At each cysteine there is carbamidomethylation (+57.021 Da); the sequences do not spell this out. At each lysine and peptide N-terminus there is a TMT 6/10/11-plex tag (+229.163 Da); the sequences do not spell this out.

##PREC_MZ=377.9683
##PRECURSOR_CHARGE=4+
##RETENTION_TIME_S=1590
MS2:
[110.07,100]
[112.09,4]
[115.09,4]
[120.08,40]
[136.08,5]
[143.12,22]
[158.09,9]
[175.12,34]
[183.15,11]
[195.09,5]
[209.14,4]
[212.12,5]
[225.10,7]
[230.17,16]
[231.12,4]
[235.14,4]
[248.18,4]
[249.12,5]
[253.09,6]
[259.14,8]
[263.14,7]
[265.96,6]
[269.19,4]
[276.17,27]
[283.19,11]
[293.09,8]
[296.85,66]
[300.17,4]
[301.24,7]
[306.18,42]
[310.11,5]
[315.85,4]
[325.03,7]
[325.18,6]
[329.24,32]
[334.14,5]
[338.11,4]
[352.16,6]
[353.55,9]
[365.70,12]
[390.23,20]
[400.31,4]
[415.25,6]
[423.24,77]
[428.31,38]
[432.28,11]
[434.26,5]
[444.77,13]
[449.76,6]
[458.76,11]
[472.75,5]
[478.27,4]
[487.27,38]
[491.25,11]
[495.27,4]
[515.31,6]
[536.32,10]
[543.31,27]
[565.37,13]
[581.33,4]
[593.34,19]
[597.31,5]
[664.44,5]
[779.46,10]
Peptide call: VVHVDHGLFTR
Reliability: 0.99
Molecular formula: C66[13C]4H110N19[15N]O17
Mass error: -1.4 ppm
Share of listed intensity explained: 70%
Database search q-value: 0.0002
Observed mass: 1507.844 Da
Explained peaks:
m/z 110.07: immonium H
m/z 112.09: immonium R-NH3
m/z 120.08: immonium F
m/z 158.09: y1-NH3
m/z 175.12: y1
m/z 195.09: internal HG
m/z 212.12: y3++
m/z 225.10: internal DH-CO
m/z 230.17: cleaved tag
m/z 249.12: internal FT
m/z 253.09: internal DH
m/z 259.14: y2-NH3
m/z 276.17: y2
m/z 283.19: b3++
m/z 301.24: a1
m/z 306.18: b6+++
m/z 310.11: internal DHG
m/z 325.18: b7+++
m/z 329.24: b1
m/z 352.16: internal HVD
m/z 365.70: y6++
m/z 390.23: b5++
m/z 400.31: a2
m/z 423.24: y3
m/z 428.31: b2
m/z 449.76: b6-H2O++
m/z 458.76: b6++
m/z 472.75: y8++
m/z 478.27: b7-H2O++
m/z 487.27: b7++
m/z 536.32: y4
m/z 565.37: b3
m/z 593.34: y5
m/z 664.44: b4
m/z 779.46: b5

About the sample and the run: The origin of the sample is Oceanidesulfovibrio marinus. Recorded for this sample: run type: fraction series; strain: CS1; material: cells. The peptides come from proteins digested with trypsin. The peptide ions were fragmented by HCD; the mass spectrometer was Q Exactive Plus.